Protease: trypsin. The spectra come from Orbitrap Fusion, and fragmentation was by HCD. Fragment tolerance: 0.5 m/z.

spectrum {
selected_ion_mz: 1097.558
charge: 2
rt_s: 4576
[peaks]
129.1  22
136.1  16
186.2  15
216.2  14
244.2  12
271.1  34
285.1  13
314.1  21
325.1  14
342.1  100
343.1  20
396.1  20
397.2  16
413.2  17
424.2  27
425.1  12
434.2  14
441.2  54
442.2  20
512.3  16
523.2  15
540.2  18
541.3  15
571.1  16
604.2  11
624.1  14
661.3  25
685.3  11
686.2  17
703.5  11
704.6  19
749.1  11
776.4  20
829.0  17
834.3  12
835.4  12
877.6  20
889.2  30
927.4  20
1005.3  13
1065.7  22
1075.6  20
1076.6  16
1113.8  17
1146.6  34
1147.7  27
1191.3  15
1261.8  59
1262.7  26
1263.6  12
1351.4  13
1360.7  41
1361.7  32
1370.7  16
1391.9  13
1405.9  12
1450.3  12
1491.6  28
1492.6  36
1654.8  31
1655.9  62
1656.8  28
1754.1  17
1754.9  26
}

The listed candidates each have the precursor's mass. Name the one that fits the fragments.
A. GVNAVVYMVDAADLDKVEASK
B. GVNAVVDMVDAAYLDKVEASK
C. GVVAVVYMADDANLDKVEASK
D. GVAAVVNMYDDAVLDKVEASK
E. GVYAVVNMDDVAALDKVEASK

Answer: A
For the b and y ions, the match counts are 19 for A, 13 for B, 7 for C, 4 for D and 8 for E.

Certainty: 0.99
Assignments: 434.2 [y4] | 661.3 [y6] | 776.4 [y7] | 889.2 [y8] | 1075.6 [y10] | 1146.6 [y11] | 1261.8 [y12] | 1360.7 [y13] | 1491.6 [y14] | 1654.8 [y15] | 1754.1 [y16] | 877.6 [y16(2+)] | 271.1 [b3] | 342.1 [b4] | 441.2 [b5] | 540.2 [b6] | 703.5 [b7] | 834.3 [b8] | 325.1 [b4-NH3] | 424.2 [b5-NH3] | 523.2 [b6-NH3] | 685.3 [b7-H2O] | 686.2 [b7-NH3] | 314.1 [a4] | 413.2 [a5] | 512.3 [a6] | 129.1 [a2 or y1-H2O] | 136.1 [Y immonium] | 442.2 [b5+i] | 1076.6 [y10+i] | 1147.7 [y11+i] | 1262.7 [y12+i] | 1361.7 [y13+i]